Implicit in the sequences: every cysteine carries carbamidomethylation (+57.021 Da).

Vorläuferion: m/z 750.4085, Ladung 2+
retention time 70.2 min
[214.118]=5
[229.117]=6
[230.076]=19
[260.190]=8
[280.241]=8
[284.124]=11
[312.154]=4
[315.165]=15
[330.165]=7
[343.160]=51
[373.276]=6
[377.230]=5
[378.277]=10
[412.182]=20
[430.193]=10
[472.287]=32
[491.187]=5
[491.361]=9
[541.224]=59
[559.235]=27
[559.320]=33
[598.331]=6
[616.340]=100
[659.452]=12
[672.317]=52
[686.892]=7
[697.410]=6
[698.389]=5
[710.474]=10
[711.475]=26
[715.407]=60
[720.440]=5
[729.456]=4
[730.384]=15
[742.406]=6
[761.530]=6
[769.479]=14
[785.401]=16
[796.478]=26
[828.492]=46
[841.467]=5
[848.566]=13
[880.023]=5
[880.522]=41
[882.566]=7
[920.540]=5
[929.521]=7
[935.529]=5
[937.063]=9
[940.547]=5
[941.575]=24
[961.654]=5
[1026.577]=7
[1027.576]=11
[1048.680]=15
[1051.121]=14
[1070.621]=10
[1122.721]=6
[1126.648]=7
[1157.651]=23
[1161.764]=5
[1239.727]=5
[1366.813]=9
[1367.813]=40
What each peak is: y4 = 472.287; y5 = 559.320; y6 = 616.340; y7 = 715.407; y8 = 828.492; y9 = 941.575; y10 = 1070.621; y11 = 1157.651; b2 = 230.076; b3 = 343.160; b4 = 430.193; b5 = 559.235; b6 = 672.317; b7 = 785.401; y6-H2O = 598.331; b4-H2O = 412.182; b5-H2O = 541.224; a3 = 315.165; int. EIS-H2O = 312.154; int. EIS = 330.165
Peptide call: [+43.0058]-GEISELLVGSPSIR, probability 0.99
Modifications: carbamylation on the N-terminus
Formula: C64H110N18O23
Precursor error: +2.2 ppm
Matched intensity: 58%

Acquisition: The sample was obtained from Homo sapiens. Conditions of this sample: strain: BT-474; material: cultured breast cancer cells; extract: full proteome, hydrophilic strong anion exchange fractionation; fraction: 8. Cleaved with trypsin. Fragmented by HCD.